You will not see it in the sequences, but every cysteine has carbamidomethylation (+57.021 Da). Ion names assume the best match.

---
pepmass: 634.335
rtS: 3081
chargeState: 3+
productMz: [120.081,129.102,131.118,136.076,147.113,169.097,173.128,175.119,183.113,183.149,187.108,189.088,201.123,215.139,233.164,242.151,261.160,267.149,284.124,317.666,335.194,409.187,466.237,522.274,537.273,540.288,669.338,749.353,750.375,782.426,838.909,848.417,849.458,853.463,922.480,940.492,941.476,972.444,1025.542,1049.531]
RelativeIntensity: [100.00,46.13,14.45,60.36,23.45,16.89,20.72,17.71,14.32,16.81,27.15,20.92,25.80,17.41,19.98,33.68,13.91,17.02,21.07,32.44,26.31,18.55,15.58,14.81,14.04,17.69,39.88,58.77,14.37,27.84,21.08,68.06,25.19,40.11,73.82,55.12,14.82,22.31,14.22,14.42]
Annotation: 147.11 is y1; 335.19 is y3; 466.24 is y4; 537.27 is y5; 317.67 is y6^2; 749.35 is y7; 848.42 is y8; 261.16 is b2; 540.29 is b5; 669.34 is b6; 782.43 is b7; 853.46 is b8; 940.49 is b9; 129.10 is y1-H2O; 522.27 is b5-H2O; 922.48 is b9-H2O; 233.16 is a2; 169.10 is internal-PA; 173.13 is internal-SI-CO; 183.11 is internal-SI-H2O; 189.09 is internal-ST; 201.12 is internal-SI; 284.12 is internal-DPA; 409.19 is internal-AAHE; 120.08 is imm F
Proposed peptides:
1. IFAAHEIASIVDPAMSTK (prob. 99%)
Modifications: none
Bond coverage: 13 of 17
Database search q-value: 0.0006
Neutral mass: 1899.983 Da
Stretches of unproven order: I1-F2, A3-H5, S16-T17

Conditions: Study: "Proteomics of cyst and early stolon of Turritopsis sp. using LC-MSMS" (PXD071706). Sample details: organism: Turritopsis sp; material: early stolon; treatment: mechanical injury. The peptides result from digestion with trypsin. The spectra come from LTQ Orbitrap, and fragmentation was by HCD.